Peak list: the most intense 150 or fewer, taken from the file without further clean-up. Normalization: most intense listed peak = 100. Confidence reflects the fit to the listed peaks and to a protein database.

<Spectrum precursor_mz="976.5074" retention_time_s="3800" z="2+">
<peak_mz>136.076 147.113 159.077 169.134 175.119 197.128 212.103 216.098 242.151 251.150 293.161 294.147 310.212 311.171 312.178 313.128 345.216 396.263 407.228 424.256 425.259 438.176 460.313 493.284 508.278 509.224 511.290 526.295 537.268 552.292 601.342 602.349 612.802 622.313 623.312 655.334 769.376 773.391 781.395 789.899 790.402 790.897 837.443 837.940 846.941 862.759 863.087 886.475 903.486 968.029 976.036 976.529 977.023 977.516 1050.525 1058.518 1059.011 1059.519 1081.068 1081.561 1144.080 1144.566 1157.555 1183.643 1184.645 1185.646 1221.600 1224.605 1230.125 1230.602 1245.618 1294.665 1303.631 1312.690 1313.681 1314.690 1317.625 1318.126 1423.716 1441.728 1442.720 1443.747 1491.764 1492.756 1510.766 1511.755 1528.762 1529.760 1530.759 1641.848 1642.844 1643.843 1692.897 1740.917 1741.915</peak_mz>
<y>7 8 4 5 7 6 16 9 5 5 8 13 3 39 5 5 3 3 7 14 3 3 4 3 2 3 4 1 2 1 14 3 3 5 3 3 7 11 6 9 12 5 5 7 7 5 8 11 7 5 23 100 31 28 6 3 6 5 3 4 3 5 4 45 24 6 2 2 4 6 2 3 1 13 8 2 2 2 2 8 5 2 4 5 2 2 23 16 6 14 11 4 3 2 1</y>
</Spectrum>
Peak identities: 175.119 (y1 +R), 601.342 (y5), 773.391 (y7 +GD), 886.475 (y8 +L), 1183.643 (y11 +PTV), 1312.690 (y12 +E), 1441.728 (y13 +E), 1528.762 (y14 +S), 1641.848 (y15 +L), 1740.917 (y16 +V), 212.103 (b2 +NP), 311.171 (b3 +V), 424.256 (b4 +L), 511.290 (b5 +S), 769.376 (b7 +EE), 1294.665 (y12-H2O), 1423.716 (y13-H2O), 293.161 (b3-H2O), 294.147 (b3-NH3), 407.228 (b4-NH3), 396.263 (a4), 169.134 (PV-CO internal), 197.128 (PV internal), 242.151 (QL internal), 310.212 (PVL internal), 655.334 (PVLSEE internal), 312.178 (b3+i), 425.259 (b4+i), 602.349 (y5+i), 1184.645 (y11+i), 1185.646 (y11+2i), 1442.720 (y13+i), 1529.760 (y14+i), 1530.759 (y14+2i), 1642.844 (y15+i), 1643.843 (y15+2i), 1741.915 (y16+i)
Plausible peptides: {"NPVLSEEPTVLGDGQQLR": "99%"}
Modifications: none | Molecular formula: C83H138N24O30 | Error: -0.4 ppm | Matched intensity: 47% | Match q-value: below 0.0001 | Protein's organism: Mus musculus | Residues the ladder does not order: N1-P2, P8-V10, G12-D13, G14-L17

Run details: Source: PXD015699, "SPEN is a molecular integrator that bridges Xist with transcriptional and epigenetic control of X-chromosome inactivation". The sample under study is from Mus musculus. Recorded for this sample: material: nuclear extract; extract: GFP-trap immunoprecipitate. The digest was prepared with trypsin. MS2 spectra: HCD, acquired on Q Exactive HF-X.